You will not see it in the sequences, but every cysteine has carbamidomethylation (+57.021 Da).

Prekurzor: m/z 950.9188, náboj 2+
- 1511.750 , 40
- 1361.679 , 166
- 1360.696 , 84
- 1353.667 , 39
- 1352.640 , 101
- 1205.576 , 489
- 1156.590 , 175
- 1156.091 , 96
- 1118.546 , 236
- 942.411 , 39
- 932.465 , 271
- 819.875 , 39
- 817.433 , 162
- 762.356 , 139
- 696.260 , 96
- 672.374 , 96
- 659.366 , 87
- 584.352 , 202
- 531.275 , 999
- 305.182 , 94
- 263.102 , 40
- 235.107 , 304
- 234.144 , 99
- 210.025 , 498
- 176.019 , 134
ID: DFDGNFSWDSAKPEASK (0.99)
Modified residues: none; Elemental formula: C84H117N21O30; Monoisotopic mass: 1899.8275 Da; Mass error: -2.4 ppm; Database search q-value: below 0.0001; Protein's organism: Pseudomonas putida; Observed mass: 1899.823 Da; Residues the ladder does not order: D1-F2, G4-N5, S10-A11, P13-E14, S16-K17
Peaks accounted for:
- 234.144: y2
- 305.182: y3
- 531.275: y5
- 659.366: y6
- 817.433: y8
- 932.465: y9
- 1118.546: y10
- 1205.576: y11
- 1352.640: y12
- 762.356: y14++
- 819.875: y15++
- 263.102: b2
- 696.260: b6
- 235.107: a2
- 942.411: precursor-NH3++

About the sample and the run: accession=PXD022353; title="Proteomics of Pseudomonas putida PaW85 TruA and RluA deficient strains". The material is from Pseudomonas putida KT2440. Experimental condition: strain: PaW85 (KT2440 isogenic); material: whole cells; genotype: rluA deletion; medium: M9 glucose + casamino acids; time: mid-log phase. enzyme=trypsin. The spectra were recorded on LTQ Orbitrap XL.